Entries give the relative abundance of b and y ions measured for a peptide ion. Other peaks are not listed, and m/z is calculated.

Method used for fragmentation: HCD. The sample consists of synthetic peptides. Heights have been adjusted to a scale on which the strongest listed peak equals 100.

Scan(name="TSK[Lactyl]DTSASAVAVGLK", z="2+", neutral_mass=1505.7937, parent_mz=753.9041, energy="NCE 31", moz=[147.113, 189.087, 260.197, 317.218, 382.177, 389.203, 416.287, 461.212, 487.324, 504.230, 586.392, 605.278, 657.429, 659.864, 692.310, 703.380, 744.461, 815.499, 850.379, 902.531, 921.416, 1003.578, 1091.521, 1118.605, 1318.721, 1405.753], abundance=[30, 25, 7, 81, 5, 30, 45, 3, 47, 44, 19, 11, 31, 22, 4, 1, 71, 59, 1, 81, 1, 80, 7, 100, 21, 1], ion=["y1", "b2", "y2", "y3", "b7^2", "b3", "y4", "b9^2", "y5", "b4", "y6", "b5", "y7", "y13^2", "b6", "y14^2", "y8", "y9", "b8", "y10", "b9", "y11", "b11", "y12", "y13", "y14"])

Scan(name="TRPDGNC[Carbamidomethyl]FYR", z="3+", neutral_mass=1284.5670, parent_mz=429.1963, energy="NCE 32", moz=[169.595, 175.119, 235.622, 258.156, 264.132, 321.154, 323.144, 338.182, 355.209, 380.166, 401.169, 470.236, 485.251, 514.716, 527.257, 556.235, 641.300, 645.281, 759.324, 801.331, 816.346, 931.373], abundance=[2, 99, 1, 27, 1, 31, 6, 100, 1, 13, 7, 11, 56, 4, 19, 1, 27, 24, 1, 1, 1, 2], ion=["y2^2", "y1", "b4^2", "b2", "b5^2", "b6^2", "y4^2", "y2", "b3", "y5^2", "b7^2", "b4", "y3", "y8^2", "b5", "b9^2", "b6", "y4", "y5", "b7", "y6", "y7"])

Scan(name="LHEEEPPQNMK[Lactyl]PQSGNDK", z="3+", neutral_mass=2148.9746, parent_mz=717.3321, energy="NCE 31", moz=[147.113, 251.150, 262.140, 319.643, 368.169, 373.177, 376.183, 380.193, 416.695, 433.204, 480.725, 509.235, 520.236, 537.746, 538.756, 638.278, 648.295, 703.324, 708.333, 735.331, 745.348, 832.384, 945.464, 950.423, 960.442, 1074.485, 1076.504, 1205.526], abundance=[49, 11, 9, 4, 5, 26, 1, 12, 2, 1, 3, 4, 28, 6, 6, 53, 11, 19, 7, 10, 100, 1, 16, 1, 10, 9, 9, 11], ion=["y1", "b2", "y2", "b5^2", "b6^2", "y7^2", "y3", "b3", "b7^2", "y4", "b8^2", "b4", "y5", "b9^2", "y9^2", "b5", "y6", "b11^2", "y12^2", "b6", "y7", "b7", "y8", "y16^2", "b8", "b9", "y9", "b10"])

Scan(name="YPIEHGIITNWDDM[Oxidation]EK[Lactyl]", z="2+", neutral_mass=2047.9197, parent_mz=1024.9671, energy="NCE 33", moz=[110.071, 261.123, 348.177, 374.207, 495.212, 503.250, 610.239, 725.266, 773.846, 777.865, 838.367, 894.909, 911.345, 923.499, 943.435, 1024.546, 1126.436, 1138.589, 1324.668, 1439.695, 1546.684, 1554.722], abundance=[7, 59, 57, 16, 71, 55, 53, 24, 34, 33, 23, 7, 14, 100, 34, 21, 33, 54, 24, 41, 23, 47], ion=["H immonium", "b2", "y2", "b3", "y3", "b4", "y4", "y5", "y12^2", "b13^2", "y13^2", "y14^2", "y6", "b8", "y15^2", "b9", "y8", "b10", "b11", "b12", "y12", "b13"])